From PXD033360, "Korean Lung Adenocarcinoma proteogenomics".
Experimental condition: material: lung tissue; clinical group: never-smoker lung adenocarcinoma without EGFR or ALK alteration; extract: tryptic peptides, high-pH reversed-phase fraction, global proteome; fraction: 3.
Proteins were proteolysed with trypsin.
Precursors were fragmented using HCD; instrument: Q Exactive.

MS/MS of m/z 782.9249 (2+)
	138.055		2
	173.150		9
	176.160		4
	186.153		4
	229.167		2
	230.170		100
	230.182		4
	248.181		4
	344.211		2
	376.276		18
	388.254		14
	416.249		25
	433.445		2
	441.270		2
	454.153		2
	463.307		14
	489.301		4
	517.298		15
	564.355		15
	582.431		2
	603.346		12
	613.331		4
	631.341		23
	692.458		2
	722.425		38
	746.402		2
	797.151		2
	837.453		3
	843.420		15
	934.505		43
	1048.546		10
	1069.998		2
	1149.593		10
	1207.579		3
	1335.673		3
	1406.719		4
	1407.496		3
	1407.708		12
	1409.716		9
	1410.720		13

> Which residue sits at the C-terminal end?
Lysine [K].

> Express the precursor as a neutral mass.
In daltons, 1563.835, from (m/z − 1.00728) × 2.

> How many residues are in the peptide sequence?
A total of 10 residues.

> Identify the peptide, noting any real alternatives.
[+229.1629]-WTNPDGTTSK[+229.1629] [secure]

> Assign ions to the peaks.
230.170	whole tag
376.276	y(1)
388.254	a(1)
416.249	b(1)
463.307	y(2)
489.301	a(2)
517.298	b(2)
564.355	y(3)
603.346	a(3)
613.331	b(3)-H2O
631.341	b(3)
722.425	y(5)
837.453	y(6)
843.420	b(5)
934.505	y(7)
1048.546	y(8)
1149.593	y(9)

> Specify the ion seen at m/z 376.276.
Ion y(1) is the peak at m/z 376.276: the last residue (K), charge 1+.

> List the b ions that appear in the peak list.
b1, b2, b3 and b5.

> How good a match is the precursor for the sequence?
Theory gives m/z 782.9222; the error is then +3.4 ppm.

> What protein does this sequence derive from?
Tensin-2 (TNS2, Q63HR2), residues 1355 to 1364.